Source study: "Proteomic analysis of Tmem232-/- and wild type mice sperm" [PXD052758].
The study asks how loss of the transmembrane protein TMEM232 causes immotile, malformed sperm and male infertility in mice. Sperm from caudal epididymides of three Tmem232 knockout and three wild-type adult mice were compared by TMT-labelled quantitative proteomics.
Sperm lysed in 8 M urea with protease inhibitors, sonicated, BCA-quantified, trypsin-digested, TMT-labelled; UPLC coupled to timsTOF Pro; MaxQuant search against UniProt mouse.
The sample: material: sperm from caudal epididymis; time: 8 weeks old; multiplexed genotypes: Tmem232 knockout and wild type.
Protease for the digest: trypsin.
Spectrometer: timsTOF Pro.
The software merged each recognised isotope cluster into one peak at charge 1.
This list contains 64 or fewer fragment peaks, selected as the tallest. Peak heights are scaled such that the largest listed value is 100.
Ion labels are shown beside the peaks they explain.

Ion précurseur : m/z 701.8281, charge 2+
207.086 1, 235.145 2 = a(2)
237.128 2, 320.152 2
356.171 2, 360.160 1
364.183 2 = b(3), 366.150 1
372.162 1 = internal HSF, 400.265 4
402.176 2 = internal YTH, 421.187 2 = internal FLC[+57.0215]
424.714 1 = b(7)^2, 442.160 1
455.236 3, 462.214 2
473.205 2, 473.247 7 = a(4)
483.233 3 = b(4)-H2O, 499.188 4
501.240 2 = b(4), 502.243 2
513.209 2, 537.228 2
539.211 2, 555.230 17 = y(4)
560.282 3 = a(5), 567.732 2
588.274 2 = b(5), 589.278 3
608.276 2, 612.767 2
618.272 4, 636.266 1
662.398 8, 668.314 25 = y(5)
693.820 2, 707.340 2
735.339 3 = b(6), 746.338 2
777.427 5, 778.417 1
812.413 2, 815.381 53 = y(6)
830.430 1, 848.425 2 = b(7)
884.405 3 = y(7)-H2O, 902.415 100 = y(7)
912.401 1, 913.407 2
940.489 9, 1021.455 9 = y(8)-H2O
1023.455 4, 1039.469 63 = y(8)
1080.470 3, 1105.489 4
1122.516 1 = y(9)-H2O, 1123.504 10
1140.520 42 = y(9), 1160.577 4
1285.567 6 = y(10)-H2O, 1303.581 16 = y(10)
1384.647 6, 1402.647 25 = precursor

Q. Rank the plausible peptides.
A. {"VYTHSFLC[+57.0215]YGR": "confident"}

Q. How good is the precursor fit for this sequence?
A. Error -5.9 ppm vs. calculated m/z 701.8323.

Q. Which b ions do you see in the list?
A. b3, b4, b5, b6 and b7.